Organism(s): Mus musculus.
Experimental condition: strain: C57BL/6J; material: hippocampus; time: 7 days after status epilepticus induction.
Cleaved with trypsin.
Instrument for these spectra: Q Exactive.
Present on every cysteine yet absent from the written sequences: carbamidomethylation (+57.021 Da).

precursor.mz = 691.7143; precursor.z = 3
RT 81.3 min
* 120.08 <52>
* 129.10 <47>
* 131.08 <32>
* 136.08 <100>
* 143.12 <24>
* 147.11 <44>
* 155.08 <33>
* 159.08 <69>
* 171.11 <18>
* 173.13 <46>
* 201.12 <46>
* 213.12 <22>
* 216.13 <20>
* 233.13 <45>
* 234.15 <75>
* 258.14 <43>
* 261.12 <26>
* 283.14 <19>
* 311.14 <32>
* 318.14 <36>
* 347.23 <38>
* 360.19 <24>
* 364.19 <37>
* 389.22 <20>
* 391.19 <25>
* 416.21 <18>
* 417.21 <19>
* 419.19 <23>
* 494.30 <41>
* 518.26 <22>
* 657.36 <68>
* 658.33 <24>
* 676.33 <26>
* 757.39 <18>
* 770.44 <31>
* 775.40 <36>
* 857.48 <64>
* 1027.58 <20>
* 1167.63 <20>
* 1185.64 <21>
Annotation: immonium F at 120.08, y1-H2O at 129.10, a2 at 131.08, immonium Y at 136.08, int(LG-CO) at 143.12, y1 at 147.11, int(GP) at 155.08, b2 at 159.08, int(LG) at 171.11, int(VT-CO) at 173.13, int(VT) at 201.12, y2-H2O at 216.13, int(PY-CO) at 233.13, y2 at 234.15, b3 at 258.14, int(PY) at 261.12, int(YF-CO) at 283.14, int(YF) at 311.14, int(GPY) at 318.14, y3 at 347.23, int(PYV) at 360.19, int(SLY) at 364.19, b5 at 416.21, int(GPYV) at 417.21, int(TGPY) at 419.19, y4 at 494.30, y5 at 657.36, b7 at 676.33, b8-H2O at 757.39, y6 at 770.44, b8 at 775.40, y7 at 857.48, y9 at 1027.58, y11-H2O at 1167.63, y11 at 1185.64
Matches:
1) TGVTGPYVLGTGLSLYFLSK	99%
Modifications: none
Calculated mass: 2072.1194 Da
Error: +0.8 ppm
Backbone bonds with an ion: 14 of 19
Protein match: ATP synthase peripheral stalk subunit b, mitochondrial (Atp5pb, Q9CQQ7)
Organism: Mus musculus
Neutral mass: 2072.121 Da
Order not shown by the fragments: T1-G2, T4-G5, P6-Y7, G10-T11, G12-L13